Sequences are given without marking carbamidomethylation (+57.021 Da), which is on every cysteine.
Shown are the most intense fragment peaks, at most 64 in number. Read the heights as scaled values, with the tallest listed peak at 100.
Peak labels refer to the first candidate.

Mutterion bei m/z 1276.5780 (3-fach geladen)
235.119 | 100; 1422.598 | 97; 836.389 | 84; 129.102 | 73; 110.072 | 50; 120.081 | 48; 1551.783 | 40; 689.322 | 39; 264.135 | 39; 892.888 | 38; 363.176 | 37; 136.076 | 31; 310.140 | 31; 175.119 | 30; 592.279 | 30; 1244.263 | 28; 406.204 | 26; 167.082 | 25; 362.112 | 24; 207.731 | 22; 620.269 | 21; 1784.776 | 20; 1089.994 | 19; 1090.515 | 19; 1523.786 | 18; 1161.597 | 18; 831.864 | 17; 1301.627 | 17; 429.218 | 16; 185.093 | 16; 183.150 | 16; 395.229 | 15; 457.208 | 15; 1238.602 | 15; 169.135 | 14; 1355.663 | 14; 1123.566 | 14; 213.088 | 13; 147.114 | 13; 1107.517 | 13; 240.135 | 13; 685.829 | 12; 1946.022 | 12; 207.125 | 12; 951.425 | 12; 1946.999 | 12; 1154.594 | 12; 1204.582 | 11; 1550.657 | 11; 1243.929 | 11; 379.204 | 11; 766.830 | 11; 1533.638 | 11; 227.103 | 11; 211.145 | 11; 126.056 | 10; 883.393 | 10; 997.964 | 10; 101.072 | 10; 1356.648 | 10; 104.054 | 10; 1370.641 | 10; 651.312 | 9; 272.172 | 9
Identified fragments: 175.119 -> y1 +R | 406.204 -> y4 +GSS | 592.279 -> y6 +GE | 689.322 -> y7 +P | 836.389 -> y8 +F | 951.425 -> y9 +D | 1422.598 -> y13 | 1550.657 -> y14 +Q | 1784.776 -> y16 +PH | 892.888 -> y16++ | 997.964 -> y18++ +PL | 1089.994 -> y20++ +PS | 1238.602 -> y23++ +TPV | 1123.566 -> b10-H3PO4 | 1355.663 -> b12-H3PO4 | 1551.783 -> b14-H3PO4 | 1946.022 -> b18-H3PO4 | 1154.594 -> b21-H3PO4++ | 1243.929 -> p-H3PO4+++ | 167.082 -> internal-PS-H2O | 183.150 -> internal-PL-CO | 185.093 -> internal-PS | 207.125 -> internal-PH-CO | 211.145 -> internal-PL | 235.119 -> internal-PH | 363.176 -> internal-PHQ | 395.229 -> internal-TPVP | 429.218 -> internal-MTPV | 101.072 -> immonium Q | 104.054 -> immonium M | 110.072 -> immonium H | 120.081 -> immonium F | 1244.263 -> p-H3PO4+++ M+1
Ranking:
1. S[Phospho]LNVVRDEVEMTPVPSPLPHQPNEMDFPGEGSSR | 90%
Modifications: phosphorylation on S1
Molecular formula: C160H252N45O58PS2
Calculated mass: 3826.7332 Da
Precursor error: -5.5 ppm
Share of listed intensity explained: 63%
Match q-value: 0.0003
Source protein: Phospholipid-transporting ATPase (NCU07443, Q7SF11)
Taxon: Neurospora crassa
Neutral mass: 3826.712 Da

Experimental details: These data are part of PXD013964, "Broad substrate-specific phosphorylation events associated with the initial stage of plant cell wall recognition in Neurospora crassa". Species: Neurospora crassa. Recorded for this sample: strain: FGSC 2489; genotype: wild type; medium: Vogel's salts, pre-grown on 2% sucrose; treatment: glucomannodextrins; dose: 2 mM; time: 2 minute; extract: IMAC phosphopeptide enrichment. The protein sample was treated with trypsin for digestion. Instrument = Q Exactive.